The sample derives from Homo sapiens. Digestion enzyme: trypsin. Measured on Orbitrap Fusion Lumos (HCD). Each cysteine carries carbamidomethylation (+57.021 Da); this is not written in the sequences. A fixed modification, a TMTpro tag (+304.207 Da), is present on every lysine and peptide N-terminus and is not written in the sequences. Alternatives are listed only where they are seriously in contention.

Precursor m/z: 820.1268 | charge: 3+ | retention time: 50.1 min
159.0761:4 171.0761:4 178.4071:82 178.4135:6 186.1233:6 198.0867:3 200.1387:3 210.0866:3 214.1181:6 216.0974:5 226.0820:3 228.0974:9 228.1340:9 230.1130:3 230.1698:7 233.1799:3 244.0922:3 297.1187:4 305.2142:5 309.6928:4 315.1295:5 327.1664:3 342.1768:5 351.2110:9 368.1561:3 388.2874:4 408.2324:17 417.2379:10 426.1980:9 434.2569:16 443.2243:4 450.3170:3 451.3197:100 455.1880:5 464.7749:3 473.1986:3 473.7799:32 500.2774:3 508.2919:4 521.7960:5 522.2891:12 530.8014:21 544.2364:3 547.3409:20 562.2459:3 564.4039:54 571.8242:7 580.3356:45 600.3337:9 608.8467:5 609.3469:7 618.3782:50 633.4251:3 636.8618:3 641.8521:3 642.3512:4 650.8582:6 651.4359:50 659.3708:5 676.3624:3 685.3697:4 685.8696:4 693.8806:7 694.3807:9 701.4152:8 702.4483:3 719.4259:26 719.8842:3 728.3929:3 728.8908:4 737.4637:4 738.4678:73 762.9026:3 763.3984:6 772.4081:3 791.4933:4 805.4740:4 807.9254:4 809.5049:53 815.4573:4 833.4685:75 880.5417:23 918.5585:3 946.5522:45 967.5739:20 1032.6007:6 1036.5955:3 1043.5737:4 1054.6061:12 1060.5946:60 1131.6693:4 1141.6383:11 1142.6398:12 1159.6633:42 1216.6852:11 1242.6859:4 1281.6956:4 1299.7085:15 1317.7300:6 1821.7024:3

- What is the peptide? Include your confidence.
  ELATNLNVGTSSSAASSLK, 0.99

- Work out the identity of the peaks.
  internal GT at 159.0761, internal NV-CO at 186.1233, internal TN-H2O at 198.0867, internal NL-CO at 200.1387, internal NV at 214.1181, internal TN at 216.0974, internal NL at 228.1340, internal SAA at 230.1130, cleaved tag at 305.2142, internal NLN at 342.1768, b1 at 434.2569, internal TNLN at 443.2243, y1 at 451.3197, b2 at 547.3409, y2 at 564.4039, b3 at 618.3782, y3-H2O at 633.4251, y3 at 651.4359, b4-H2O at 701.4152, b4 at 719.4259, y4 at 738.4678, y5-H2O at 791.4933, a5 at 805.4740, y5 at 809.5049, b5-H2O at 815.4573, b5 at 833.4685, y6 at 880.5417, a6 at 918.5585, b6 at 946.5522, y7 at 967.5739, a7 at 1032.6007, y8-H2O at 1036.5955, b7-NH3 at 1043.5737, y8 at 1054.6061, b7 at 1060.5946, a8 at 1131.6693, y9 at 1141.6383, b8-NH3 at 1142.6398, b8 at 1159.6633, b9 at 1216.6852, y10 at 1242.6859, y11-H2O at 1281.6956, y11 at 1299.7085, b10 at 1317.7300

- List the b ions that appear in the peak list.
  b1, b2, b3, b4, b5, b6, b7, b8, b9 and b10.

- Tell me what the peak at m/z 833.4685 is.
  You are looking at b5 at m/z 833.4685, which corresponds to the first 5 residues (ELATN), charge 1+.

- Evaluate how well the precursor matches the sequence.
  The calculated value is m/z 820.1263, and the resulting error is +0.6 ppm.